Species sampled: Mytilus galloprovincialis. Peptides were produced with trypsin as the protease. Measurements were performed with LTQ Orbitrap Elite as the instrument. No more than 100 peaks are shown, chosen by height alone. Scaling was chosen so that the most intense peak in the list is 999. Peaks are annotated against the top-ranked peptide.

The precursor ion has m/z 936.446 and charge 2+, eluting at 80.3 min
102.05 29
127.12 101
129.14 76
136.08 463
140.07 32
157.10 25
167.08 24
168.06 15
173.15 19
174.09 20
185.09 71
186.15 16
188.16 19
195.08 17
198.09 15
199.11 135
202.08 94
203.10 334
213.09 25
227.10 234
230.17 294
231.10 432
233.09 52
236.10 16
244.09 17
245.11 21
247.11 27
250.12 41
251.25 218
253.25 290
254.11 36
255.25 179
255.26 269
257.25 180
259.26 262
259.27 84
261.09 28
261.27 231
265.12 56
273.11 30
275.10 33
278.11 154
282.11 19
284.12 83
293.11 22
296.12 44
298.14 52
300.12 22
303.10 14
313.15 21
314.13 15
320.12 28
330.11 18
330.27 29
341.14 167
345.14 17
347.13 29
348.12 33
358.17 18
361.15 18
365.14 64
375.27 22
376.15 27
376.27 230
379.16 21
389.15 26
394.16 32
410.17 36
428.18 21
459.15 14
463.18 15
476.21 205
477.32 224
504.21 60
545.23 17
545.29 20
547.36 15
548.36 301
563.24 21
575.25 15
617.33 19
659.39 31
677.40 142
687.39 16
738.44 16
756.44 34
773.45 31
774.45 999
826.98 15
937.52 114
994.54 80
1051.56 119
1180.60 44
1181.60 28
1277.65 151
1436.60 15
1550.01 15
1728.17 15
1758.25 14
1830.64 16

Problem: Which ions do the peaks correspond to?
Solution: 102.05: immonium E, 127.12: reporter ion, 129.14: reporter ion, 136.08: immonium Y, 157.10: internal-SP-CO, 167.08: internal-SP-H2O, 174.09: internal-NS-CO, 185.09: internal-SP, 199.11: internal-PE-CO, 202.08: internal-NS, 203.10: a2, 213.09: b2-H2O, 227.10: internal-PE, 230.17: tag ion, 231.10: b2, 244.09: internal-EGG, 250.12: internal-YN-CO, 265.12: internal-EY-CO, 275.10: internal-EY-H2O, 278.11: internal-YN, 284.12: internal-PEG, 293.11: internal-EY, 296.12: internal-SPE-H2O, 298.14: internal-PEA, 314.13: internal-SPE, 341.14: internal-PEGG, 347.13: internal-YNS-H2O, 365.14: internal-YNS, 376.15: b3-H2O, 376.27: y1, 394.16: b3, 428.18: internal-NSPE, 477.32: y2, 504.21: internal-PEGGY, 548.36: y3, 659.39: y4-H2O, 677.40: y4, 756.44: y5-H2O, 774.45: y5, 994.54: y7, 1051.56: y8, 1180.60: y9, 1181.60: y9 isotope, 1277.65: y10

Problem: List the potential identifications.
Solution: TEYNSPEGGYPEATK[TMT6plex] [0.98]